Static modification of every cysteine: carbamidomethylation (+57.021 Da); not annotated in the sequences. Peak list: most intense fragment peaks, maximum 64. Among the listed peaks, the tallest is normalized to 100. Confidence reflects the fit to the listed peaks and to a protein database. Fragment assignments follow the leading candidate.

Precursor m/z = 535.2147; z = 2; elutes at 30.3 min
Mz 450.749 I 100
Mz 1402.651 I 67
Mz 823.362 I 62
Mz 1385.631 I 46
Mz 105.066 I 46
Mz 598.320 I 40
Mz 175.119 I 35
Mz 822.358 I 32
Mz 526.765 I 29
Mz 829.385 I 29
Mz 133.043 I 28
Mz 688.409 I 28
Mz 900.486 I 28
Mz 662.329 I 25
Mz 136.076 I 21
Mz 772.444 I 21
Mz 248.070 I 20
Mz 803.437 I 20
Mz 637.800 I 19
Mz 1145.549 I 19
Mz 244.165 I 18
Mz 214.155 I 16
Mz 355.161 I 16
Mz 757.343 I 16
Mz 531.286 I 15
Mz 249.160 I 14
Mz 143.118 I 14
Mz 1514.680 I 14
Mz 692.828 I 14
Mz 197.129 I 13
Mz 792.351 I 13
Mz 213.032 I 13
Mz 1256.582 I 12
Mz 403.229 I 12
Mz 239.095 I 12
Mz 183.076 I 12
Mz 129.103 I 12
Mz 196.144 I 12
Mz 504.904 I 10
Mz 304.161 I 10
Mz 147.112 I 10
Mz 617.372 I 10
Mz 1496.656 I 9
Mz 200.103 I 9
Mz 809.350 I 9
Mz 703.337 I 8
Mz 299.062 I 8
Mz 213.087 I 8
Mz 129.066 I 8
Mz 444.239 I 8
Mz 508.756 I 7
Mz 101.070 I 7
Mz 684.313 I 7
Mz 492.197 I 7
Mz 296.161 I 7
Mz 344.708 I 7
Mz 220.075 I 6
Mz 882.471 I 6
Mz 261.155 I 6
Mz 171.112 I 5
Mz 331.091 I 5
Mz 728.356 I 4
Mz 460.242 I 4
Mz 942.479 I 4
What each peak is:
y1 +R	175.119
y2 +E	304.161
y3 +V	403.229
y4 +Q	531.286
y5 +M	662.329
y6 +C	822.358
b2 +SC	248.070
a2	220.075
imm(Q)	101.070
imm(C(cam))	133.043
ID: SCCMQVER
Confidence: 0.90
Molecular formula: C39H68N14O15S3; Theoretical neutral mass: 1068.4151 Da; Share of listed intensity explained: 17%; Observed mass: 1068.415 Da; Order taken from the database: S1-C2
Likely interfering peptide: AVPDASLNKR/2 at m/z 535.80, with b2 171.112, y5 617.372, y6 688.409, y7 803.437, y8 900.486

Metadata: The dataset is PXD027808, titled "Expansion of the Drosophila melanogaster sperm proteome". Organism(s): Drosophila melanogaster. Experimental condition: strain: w1118; material: sperm from seminal vesicles; time: 7 days old; medium: cornmeal medium. The proteins underwent trypsin digestion. For these measurements the instrument was Q Exactive.